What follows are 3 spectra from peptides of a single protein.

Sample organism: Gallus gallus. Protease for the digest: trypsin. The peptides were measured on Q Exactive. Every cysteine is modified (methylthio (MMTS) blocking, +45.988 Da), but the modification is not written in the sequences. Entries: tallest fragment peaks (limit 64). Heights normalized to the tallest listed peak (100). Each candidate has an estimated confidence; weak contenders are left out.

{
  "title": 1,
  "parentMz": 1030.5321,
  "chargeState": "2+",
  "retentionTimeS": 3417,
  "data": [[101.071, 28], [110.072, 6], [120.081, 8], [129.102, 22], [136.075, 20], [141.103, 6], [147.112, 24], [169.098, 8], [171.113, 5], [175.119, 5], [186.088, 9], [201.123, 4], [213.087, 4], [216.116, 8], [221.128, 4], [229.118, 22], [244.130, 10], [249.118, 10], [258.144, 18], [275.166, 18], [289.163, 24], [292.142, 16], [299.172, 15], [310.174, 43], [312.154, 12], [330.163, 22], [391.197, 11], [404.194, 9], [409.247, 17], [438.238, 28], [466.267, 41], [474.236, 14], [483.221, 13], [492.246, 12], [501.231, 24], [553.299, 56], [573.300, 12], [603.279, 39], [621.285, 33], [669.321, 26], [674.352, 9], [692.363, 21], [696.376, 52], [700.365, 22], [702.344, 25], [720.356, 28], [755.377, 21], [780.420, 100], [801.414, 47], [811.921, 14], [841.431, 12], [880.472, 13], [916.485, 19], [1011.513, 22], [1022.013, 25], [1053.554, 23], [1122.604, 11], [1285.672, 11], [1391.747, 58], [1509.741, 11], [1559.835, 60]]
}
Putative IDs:
1. LGQSDPAPLQHHVEIYQK (prob. 99%)
Peak identities: 101.071 (imm. Q) | 110.072 (imm. H) | 129.102 (y1-H2O) | 136.075 (imm. Y) | 141.103 (internal PA-CO) | 147.112 (y1) | 169.098 (internal PA) | 171.113 (b2) | 186.088 (internal GQ) | 201.123 (internal VE-CO) | 213.087 (internal DP) | 229.118 (internal VE) | 258.144 (y2-NH3) | 299.172 (b3) | 438.238 (y3) | 483.221 (b5-H2O) | 501.231 (b5) | 669.321 (b7) | 696.376 (y11^2) | 755.377 (b14^2) | 780.420 (y13^2) | 811.921 (b15^2) | 916.485 (y7) | 1022.013 (prec-NH3^2) | 1053.554 (y8) | 1391.747 (y11) | 1509.741 (b14) | 1559.835 (y13)

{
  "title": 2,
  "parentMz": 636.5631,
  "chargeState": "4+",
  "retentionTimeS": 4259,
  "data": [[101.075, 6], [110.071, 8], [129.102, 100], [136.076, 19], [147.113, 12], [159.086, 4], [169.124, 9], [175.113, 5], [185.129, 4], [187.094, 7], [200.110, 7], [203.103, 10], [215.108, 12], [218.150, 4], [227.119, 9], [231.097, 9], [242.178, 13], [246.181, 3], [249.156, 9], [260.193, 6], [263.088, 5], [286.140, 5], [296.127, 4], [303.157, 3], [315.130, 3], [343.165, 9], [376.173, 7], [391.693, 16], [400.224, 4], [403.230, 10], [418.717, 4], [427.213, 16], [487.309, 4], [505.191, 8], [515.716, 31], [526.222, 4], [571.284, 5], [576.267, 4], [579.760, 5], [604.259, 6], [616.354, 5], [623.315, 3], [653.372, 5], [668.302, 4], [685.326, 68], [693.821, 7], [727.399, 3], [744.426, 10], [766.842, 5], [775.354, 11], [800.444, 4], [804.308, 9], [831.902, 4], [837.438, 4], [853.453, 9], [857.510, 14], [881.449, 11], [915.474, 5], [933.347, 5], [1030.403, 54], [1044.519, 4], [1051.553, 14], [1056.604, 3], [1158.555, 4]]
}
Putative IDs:
1. TSRPENPVIYNNNEDFHIGQAK (prob. 99%)
Peak identities: 110.071 (imm. H) | 129.102 (y1-H2O) | 136.076 (imm. Y) | 147.113 (y1) | 218.150 (y2) | 343.165 (b6^2) | 391.693 (b7^2) | 403.230 (y4) | 571.284 (b5) | 653.372 (y6) | 668.302 (b6-NH3) | 685.326 (b6) | 693.821 (y12^2) | 766.842 (y13-NH3^2) | 775.354 (y13^2) | 800.444 (y7) | 831.902 (y14^2) | 853.453 (a8) | 881.449 (b8) | 915.474 (y8) | 1044.519 (y9) | 1158.555 (y10)
Probably co-isolated: VDAQLQELQVK (2+, m/z 635.85): 246.181 (y2) | 286.140 (b3) | 744.426 (y6) | 857.510 (y7) | 1056.604 (y9)

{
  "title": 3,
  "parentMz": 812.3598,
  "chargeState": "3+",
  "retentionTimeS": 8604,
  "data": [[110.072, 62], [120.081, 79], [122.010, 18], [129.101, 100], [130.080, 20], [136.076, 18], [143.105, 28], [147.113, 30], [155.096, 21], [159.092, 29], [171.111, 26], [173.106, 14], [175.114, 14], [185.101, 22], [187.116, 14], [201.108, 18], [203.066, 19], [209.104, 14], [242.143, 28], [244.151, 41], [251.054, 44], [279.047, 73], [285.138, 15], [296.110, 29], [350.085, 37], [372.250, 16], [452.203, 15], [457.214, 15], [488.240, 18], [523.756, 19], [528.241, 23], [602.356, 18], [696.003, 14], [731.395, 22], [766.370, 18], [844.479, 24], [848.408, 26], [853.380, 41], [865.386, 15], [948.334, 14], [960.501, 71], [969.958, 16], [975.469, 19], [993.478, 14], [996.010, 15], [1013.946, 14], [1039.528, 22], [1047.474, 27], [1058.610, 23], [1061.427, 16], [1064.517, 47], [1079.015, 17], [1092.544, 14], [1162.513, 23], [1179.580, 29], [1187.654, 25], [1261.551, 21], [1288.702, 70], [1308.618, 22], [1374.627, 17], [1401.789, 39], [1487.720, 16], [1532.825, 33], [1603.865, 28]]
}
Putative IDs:
1. CEAFGWHAIIVDGHSVEELCK (prob. 99%)
Peak identities: 110.072 (imm. H) | 120.081 (imm. F) | 122.010 (a1) | 129.101 (y1-H2O) | 147.113 (y1) | 159.092 (imm. W) | 251.054 (a2) | 279.047 (b2) | 296.110 (y2) | 350.085 (b3) | 452.203 (internal GWHA) | 696.003 (y18^3) | 848.408 (y15^2) | 853.380 (y7) | 948.334 (b8) | 969.958 (y17^2) | 1013.946 (b18^2) | 1047.474 (y9) | 1061.427 (b9) | 1079.015 (y19^2) | 1261.551 (y11) | 1374.627 (y12) | 1487.720 (y13)

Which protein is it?
Transketolase (TKT, F1P1A5).

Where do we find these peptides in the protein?
LGQSDPAPLQHHVEIYQK (187-204), CEAFGWHAIIVDGHSVEELCK (206-226), TSRPENPVIYNNNEDFHIGQAK (472-493).

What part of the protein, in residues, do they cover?
Coverage by residue: 61 of 627 (10%).